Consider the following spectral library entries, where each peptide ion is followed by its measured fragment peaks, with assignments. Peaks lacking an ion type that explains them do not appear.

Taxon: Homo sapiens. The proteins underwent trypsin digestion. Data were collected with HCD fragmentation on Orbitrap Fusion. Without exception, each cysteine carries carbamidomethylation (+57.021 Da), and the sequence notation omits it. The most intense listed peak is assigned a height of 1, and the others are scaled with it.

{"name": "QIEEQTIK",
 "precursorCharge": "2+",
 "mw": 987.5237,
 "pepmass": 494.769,
 "peaks": [[129.102, 0.801, "y1-H2O+"], [130.086, 0.446, "y1-NH3+"], [147.113, 0.710, "y1+"], [214.156, 0.348, "a2+"], [260.197, 0.191, "y2+"], [361.245, 0.270, "y3+"], [472.280, 0.177, "y4-NH3+"], [485.765, 0.881, "p-H2O++"], [489.304, 0.228, "y4+"], [610.285, 0.255, "b5-H2O+"], [618.351, 0.577, "y5+"], [711.335, 0.403, "b6-H2O+"], [729.376, 0.562, "y6-H2O+"], [747.387, 1.000, "y6+"]]}
ID confidence: confident

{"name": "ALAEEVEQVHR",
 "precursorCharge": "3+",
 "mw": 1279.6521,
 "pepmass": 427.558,
 "peaks": [[157.134, 0.992, "a2+"], [173.092, 0.506, "int(AE-CO)"], [175.119, 0.530, "y1+"], [185.129, 0.337, "b2+"], [201.087, 0.500, "int(AE)"], [201.122, 0.208, "int(EV-CO)"], [229.118, 0.113, "int(EV)"], [259.092, 0.110, "int(EE)"], [295.149, 0.113, "y2-NH3+"], [312.179, 0.327, "y2+"], [314.171, 0.117, "int(LAE)"], [330.129, 0.179, "int(AEE)"], [411.244, 0.305, "y3+"], [522.280, 0.134, "y4-NH3+"], [539.306, 0.523, "y4+"], [650.340, 0.122, "y5-H2O+"], [668.347, 1.000, "y5+"], [767.416, 0.592, "y6+"], [878.445, 0.129, "y7-H2O+"], [896.458, 0.531, "y7+"]]}
ID confidence: confident